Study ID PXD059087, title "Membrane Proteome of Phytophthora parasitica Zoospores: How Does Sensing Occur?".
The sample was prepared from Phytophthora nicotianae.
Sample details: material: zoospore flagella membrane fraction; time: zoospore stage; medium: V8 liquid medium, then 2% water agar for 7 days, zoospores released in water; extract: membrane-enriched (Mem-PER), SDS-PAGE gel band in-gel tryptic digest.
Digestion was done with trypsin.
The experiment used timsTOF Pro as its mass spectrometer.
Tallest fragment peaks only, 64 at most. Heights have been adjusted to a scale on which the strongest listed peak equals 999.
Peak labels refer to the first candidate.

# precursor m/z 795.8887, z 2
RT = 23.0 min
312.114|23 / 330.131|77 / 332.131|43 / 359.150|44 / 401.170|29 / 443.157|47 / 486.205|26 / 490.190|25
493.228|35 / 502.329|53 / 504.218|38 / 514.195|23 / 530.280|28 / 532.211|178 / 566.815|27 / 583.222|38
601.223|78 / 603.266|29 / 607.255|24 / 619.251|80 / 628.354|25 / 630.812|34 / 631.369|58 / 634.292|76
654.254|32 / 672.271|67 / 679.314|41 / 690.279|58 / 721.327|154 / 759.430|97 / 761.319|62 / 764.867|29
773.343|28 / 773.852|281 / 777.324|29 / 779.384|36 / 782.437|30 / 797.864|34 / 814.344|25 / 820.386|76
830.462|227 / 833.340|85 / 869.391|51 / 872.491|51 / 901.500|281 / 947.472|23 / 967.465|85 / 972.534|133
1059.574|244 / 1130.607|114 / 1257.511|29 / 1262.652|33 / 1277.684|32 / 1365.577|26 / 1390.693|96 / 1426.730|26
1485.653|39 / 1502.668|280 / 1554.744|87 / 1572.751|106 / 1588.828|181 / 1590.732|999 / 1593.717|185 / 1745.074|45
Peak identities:
  312.114 b3-H2O
  330.131 b3
  332.131 internal AEM
  443.157 b4-H2O
  502.329 y4
  504.218 a5
  514.195 b5-H2O
  530.280 y10^2
  532.211 b5
  601.223 b6-H2O
  619.251 b6
  631.369 y5
  672.271 b7-H2O
  690.279 b7
  759.430 y6
  761.319 b8
  814.344 b9-H2O
  830.462 y7
  901.500 y8
  972.534 y9
  1059.574 y10
  1130.607 y11
  1390.693 y13
Proposed sequence: EAEMASAAAQEEIIK [almost certain]
Calculated mass: 1589.7607 Da
Mass error: +1.4 ppm
Explained intensity: 38%
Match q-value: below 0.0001
Neutral mass: 1589.763 Da